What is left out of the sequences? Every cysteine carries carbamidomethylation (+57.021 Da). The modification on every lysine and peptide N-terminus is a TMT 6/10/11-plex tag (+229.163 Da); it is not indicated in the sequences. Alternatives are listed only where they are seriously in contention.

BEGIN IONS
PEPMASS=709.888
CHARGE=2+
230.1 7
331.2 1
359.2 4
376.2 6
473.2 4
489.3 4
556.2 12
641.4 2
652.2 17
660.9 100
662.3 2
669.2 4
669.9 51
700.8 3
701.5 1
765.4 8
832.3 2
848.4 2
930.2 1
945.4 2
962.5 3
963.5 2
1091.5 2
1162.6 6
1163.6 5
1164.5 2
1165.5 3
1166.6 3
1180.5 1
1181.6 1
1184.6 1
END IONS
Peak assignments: 376.2 y1 +K, 489.3 y2 +L, 652.2 y3 +Y, 765.4 y4 +I, 473.2 b2 +EN, 848.4 y5-H3PO4, 962.5 y6-H3PO4, 556.2 b3-H3PO4, 669.2 b4-H3PO4, 832.3 b5-H3PO4, 945.4 b6-H3PO4, 331.2 a1, 660.9 precursor-H3PO4(2+), 700.8 precursor-H2O(2+), 963.5 y6-H3PO4+i
Putative IDs:
#1 ENT[+79.9663]IYLK	moderate
#2 ENIT[+79.9663]YLK	very weak
The fragments do not clearly separate these candidates.
Measured neutral mass: 1417.761 Da

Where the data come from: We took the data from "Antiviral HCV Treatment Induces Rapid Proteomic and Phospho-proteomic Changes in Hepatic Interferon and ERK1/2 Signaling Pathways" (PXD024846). This one is from Homo sapiens. The sample: material: liver biopsy; clinical group: chronic hepatitis C virus infection; treatment: before and after direct-acting antiviral therapy mixed in TMT plex. The peptides were measured on Orbitrap Fusion. Fragment tolerance: 0.5 m/z.